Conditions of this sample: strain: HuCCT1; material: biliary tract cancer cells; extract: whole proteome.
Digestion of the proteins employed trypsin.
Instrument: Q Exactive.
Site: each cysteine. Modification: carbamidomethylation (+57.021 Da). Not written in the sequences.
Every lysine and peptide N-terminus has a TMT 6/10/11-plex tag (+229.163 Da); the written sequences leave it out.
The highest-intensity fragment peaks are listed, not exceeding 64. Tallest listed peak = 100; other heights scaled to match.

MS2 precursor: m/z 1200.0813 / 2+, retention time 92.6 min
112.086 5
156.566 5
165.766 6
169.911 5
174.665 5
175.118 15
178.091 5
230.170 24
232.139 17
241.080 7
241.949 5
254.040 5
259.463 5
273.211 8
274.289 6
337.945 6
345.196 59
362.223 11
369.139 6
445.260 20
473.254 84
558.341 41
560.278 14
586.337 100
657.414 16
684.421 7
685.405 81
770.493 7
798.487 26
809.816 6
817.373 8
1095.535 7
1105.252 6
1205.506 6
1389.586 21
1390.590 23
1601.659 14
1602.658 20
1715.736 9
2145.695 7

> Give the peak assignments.
112.086,immonium R-NH3
175.118,y1
230.170,whole tag
232.139,y2
345.196,b1
445.260,a2
473.254,b2
558.341,a3
560.278,y6
586.337,b3
657.414,a4
685.405,b4
770.493,a5
798.487,b5
817.373,y8
1389.586,y13
1390.590,y13 isotope
1601.659,y15
1602.658,y15 isotope

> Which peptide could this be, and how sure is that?
1. DQLVIPDGQEEEQEAAGEGR - confident, 99%

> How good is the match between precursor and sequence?
Theoretical m/z = 1200.0798, thus error = +1.2 ppm.